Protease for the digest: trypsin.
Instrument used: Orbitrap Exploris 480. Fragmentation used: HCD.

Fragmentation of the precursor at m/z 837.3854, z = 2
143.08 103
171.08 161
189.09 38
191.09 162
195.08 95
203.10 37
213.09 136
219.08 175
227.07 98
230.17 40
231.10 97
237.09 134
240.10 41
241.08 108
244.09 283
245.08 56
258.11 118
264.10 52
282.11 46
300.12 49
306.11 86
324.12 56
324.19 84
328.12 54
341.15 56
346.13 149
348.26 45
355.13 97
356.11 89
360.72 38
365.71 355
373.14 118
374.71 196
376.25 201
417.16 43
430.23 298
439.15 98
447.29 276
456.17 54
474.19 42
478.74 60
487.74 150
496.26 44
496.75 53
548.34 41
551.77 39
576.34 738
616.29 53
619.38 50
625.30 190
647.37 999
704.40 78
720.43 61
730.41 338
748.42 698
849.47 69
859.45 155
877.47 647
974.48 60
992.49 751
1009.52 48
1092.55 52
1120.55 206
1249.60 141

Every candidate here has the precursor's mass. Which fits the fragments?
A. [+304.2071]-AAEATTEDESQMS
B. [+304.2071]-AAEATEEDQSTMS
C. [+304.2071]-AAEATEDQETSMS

Answer: C
The counts of b and y ions that match are 7 for A, 8 for B and 11 for C.

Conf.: 0.99
Labelled peaks: 171.08 (int(TS-H2O)), 189.09 (int(TS)), 203.10 (int(TE-CO)), 213.09 (int(TE-H2O)), 219.08 (y2-H2O), 227.07 (int(ED-H2O)), 231.10 (int(TE)), 237.09 (y2), 240.10 (int(QE-H2O)), 244.09 (int(DQ)), 245.08 (int(ED)), 258.11 (int(QE)), 306.11 (y3-H2O), 324.12 (y3), 328.12 (int(TED-H2O)), 346.13 (int(TED)), 348.26 (a1), 355.13 (int(EDQ-H2O)), 373.14 (int(EDQ)), 376.25 (b1), 417.16 (int(ATED)), 447.29 (b2), 474.19 (int(TEDQ)), 548.34 (a3), 576.34 (b3), 619.38 (a4), 647.37 (b4), 720.43 (a5), 730.41 (b5-H2O), 748.42 (b5), 849.47 (a6), 859.45 (b6-H2O), 877.47 (b6), 974.48 (b7-H2O), 992.49 (b7), 1092.55 (a8), 1120.55 (b8), 1249.60 (b9)